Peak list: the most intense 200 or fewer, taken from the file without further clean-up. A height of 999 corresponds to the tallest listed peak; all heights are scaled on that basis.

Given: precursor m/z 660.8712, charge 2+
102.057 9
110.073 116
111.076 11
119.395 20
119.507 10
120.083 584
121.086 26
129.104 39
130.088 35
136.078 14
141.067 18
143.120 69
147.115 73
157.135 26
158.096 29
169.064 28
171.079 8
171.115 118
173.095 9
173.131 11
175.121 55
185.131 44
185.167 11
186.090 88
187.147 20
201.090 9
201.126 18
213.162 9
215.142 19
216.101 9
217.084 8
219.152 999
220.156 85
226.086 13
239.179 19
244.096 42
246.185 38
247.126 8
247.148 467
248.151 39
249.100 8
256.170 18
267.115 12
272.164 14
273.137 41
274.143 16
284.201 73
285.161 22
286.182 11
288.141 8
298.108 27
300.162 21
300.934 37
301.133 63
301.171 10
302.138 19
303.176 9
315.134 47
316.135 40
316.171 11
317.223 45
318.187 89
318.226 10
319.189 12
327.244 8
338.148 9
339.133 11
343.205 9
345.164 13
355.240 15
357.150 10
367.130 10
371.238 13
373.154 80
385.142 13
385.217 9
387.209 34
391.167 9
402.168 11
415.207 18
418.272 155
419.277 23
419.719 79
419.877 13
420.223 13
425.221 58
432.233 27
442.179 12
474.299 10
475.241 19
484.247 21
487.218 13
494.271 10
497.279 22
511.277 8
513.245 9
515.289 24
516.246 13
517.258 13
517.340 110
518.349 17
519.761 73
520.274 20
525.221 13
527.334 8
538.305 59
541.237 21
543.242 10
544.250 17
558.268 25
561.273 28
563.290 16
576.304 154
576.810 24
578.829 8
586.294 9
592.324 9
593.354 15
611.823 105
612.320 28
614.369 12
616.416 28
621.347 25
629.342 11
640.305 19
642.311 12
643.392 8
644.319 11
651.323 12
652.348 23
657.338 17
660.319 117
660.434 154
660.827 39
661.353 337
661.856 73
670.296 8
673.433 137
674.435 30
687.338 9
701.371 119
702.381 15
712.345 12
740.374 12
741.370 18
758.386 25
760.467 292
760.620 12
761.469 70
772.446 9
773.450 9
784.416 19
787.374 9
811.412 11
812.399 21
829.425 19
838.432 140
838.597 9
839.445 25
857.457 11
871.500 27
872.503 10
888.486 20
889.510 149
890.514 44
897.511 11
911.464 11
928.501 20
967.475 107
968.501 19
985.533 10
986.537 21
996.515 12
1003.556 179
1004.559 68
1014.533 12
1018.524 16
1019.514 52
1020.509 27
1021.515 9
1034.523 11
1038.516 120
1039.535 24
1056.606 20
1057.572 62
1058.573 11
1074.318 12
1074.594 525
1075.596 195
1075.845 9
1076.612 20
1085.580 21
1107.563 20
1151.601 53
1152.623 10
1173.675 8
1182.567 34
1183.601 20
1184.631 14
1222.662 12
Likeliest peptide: FVANESGVVTAVK
Confidence: 0.99
Mods: none
Chemical formula: C59H97N15O19
Order taken from the database: F1-V2
Peaks accounted for:
102.057	imm(E)
120.083	imm(F)
121.086	imm(F) iso1
129.104	y1-H2O
130.088	y1-NH3
147.115	y1
158.096	int AN-CO
173.095	int TA
173.131	int VT-CO
186.090	int AN
201.126	int VT
216.101	int NE-CO
217.084	int ES
219.152	a2
220.156	a2 iso1
226.086	int NE-H2O
244.096	int NE
246.185	y2
247.148	b2
248.151	b2 iso1
256.170	int GVV
272.164	int VTA
285.161	int VAN
315.134	int ANE
317.223	y3
318.187	b3
318.226	y3 iso1
319.189	b3 iso1
343.205	int SGVV
402.168	int ANES
415.207	b4-NH3
418.272	y4
419.277	y4 iso1
432.233	b4
517.340	y5
544.250	b5-NH3
561.273	b5
616.416	y6
673.433	y7
674.435	y7 iso1
760.467	y8
761.469	y8 iso1
787.374	b8-NH3
871.500	y9-H2O
872.503	y9-H2O iso1
889.510	y9
890.514	y9 iso1
986.537	y10-NH3
1003.556	y10
1004.559	y10 iso1
1057.572	y11-NH3
1058.573	y11-NH3 iso1
1074.594	y11
1075.596	y11 iso1
Probably mixed in: VALAEHYISYR (2+), giving b2 171.115, y1 175.121, b3 284.201, b4 355.240, y3 425.221, y4 538.305, b6 621.347, y5 701.371, y6 838.432, y7 967.475, y8 1038.516, y9 1151.601

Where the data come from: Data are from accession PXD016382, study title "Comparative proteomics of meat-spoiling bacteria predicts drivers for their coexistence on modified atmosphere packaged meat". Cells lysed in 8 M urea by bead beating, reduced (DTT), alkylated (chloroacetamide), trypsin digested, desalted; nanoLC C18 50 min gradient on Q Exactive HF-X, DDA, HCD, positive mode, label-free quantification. The sample: material: bacterial cells; medium: meat simulation medium; time: exponential growth phase. The protein sample was treated with trypsin for digestion. The instrument in this experiment was Q Exactive HF-X; ions were fragmented by HCD.